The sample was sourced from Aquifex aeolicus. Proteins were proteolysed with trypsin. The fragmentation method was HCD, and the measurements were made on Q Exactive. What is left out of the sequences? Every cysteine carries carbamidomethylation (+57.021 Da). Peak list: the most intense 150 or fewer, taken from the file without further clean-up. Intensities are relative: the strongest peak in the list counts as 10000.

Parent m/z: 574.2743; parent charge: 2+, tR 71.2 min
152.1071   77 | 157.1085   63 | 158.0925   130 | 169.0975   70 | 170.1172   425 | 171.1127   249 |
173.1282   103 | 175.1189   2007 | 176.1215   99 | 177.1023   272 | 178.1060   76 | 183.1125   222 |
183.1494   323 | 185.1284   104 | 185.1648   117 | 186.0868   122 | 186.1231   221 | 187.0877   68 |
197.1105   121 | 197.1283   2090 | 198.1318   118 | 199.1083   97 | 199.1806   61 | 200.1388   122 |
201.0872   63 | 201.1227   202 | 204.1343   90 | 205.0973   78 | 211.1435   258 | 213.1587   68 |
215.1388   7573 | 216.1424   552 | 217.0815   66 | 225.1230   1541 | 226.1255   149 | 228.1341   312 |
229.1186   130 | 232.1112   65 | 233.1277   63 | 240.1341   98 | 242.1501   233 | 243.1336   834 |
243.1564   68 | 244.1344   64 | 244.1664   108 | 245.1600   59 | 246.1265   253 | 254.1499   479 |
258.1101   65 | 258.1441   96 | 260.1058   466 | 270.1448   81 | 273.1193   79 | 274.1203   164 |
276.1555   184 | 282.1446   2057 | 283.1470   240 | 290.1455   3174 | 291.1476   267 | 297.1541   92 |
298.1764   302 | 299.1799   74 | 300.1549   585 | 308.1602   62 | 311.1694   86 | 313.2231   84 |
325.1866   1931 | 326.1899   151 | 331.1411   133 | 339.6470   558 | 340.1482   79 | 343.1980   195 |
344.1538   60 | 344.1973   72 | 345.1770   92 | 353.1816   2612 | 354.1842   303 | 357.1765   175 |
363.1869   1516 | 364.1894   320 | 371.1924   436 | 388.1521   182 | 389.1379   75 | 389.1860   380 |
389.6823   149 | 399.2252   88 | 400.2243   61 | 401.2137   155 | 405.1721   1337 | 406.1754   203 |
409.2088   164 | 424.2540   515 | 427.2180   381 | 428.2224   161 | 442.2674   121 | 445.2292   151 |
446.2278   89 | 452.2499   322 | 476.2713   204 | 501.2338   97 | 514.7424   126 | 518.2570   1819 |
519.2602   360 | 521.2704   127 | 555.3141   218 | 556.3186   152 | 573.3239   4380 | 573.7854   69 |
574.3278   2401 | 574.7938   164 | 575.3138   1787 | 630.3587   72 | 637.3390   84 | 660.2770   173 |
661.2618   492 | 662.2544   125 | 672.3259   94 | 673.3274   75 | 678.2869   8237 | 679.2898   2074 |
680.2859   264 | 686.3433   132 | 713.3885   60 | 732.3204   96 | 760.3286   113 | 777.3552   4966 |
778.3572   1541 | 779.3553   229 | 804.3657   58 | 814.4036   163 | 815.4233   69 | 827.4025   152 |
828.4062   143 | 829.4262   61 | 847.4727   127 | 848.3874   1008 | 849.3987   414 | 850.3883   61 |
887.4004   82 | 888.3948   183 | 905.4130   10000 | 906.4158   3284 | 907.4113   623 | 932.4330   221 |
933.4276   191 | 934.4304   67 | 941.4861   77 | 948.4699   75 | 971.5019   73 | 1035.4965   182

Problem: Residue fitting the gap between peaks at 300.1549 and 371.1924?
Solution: The step is 71.0375; alanine (A) has residue mass 71.0371 and matches it.

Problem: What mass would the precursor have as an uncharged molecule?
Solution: 1146.534 Da, calculated as (m/z − 1.00728) × 2.

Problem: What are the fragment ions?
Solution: 175.12: y1, 290.15: y2, 405.17: y3, 518.26: y4, 678.29: y5, 339.65: y5++, 777.36: y6, 848.39: y7, 905.41: y8, 243.13: b2, 300.15: b3, 371.19: b4, 157.11: y1-H2O, 158.09: y1-NH3, 273.12: y2-NH3, 501.23: y4-NH3, 660.28: y5-H2O, 661.26: y5-NH3, 760.33: y6-NH3, 887.40: y8-H2O, 888.39: y8-NH3, 225.12: b2-H2O, 282.14: b3-H2O, 353.18: b4-H2O, 452.25: b5-H2O, 215.14: a2, 343.20: a4, 171.11: int(IG), 201.12: int(ID-CO), 228.13: int(GAV), 229.12: int(ID), 232.11: int(VC-CO), 242.15: int(IGA), 246.13: int(CI-CO), 260.11: int(VC), 274.12: int(CI), 331.14: int(AVC), 176.12: y1 iso1, 216.14: a2 iso1, 226.13: b2-H2O iso1, 244.13: b2 iso1, 283.15: b3-H2O iso1, 291.15: y2 iso1, 340.15: y5++ iso1, 354.18: b4-H2O iso1, 406.18: y3 iso1, 519.26: y4 iso1, 679.29: y5 iso1, 778.36: y6 iso1, 779.36: y6 iso2, 906.42: y8 iso1, 907.41: y8 iso2

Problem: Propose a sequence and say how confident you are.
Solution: EIGAVCIDDR
Match confidence: firm, 99%